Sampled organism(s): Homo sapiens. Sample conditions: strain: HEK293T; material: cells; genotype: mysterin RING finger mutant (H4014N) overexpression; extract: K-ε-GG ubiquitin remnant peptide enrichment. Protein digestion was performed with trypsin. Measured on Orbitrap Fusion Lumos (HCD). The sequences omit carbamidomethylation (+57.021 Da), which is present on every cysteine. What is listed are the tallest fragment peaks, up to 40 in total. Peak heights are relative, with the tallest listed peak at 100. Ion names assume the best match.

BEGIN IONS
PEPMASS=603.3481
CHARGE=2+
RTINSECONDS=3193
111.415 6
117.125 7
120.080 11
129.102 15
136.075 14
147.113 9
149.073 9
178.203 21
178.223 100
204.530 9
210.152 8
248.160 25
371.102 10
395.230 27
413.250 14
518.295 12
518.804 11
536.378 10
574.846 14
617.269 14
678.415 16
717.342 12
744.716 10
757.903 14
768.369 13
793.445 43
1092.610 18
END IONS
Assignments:
ion	m/z
y1+ +K	147.11
y2+ +T	248.16
y3+ +F	395.23
y6+ +AIV	678.42
y7+ +D	793.45
y8++ +K[GG]	518.30
y9+ +G	1092.61
b3+ +LGK[GG]	413.25
y1-H2O+	129.10
imm(F)	120.08
Best match: LGK[GG]DAIVFTK
ID confidence: 0.98
Modified residues: a diglycine remnant of ubiquitin on K3
Molecular formula: C55H92N14O16
Precursor mass error: +0.1 ppm
Share of listed intensity explained: 40%
Bonds covered: 7 of 9
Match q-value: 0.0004
Stretches of unproven order: A5-V7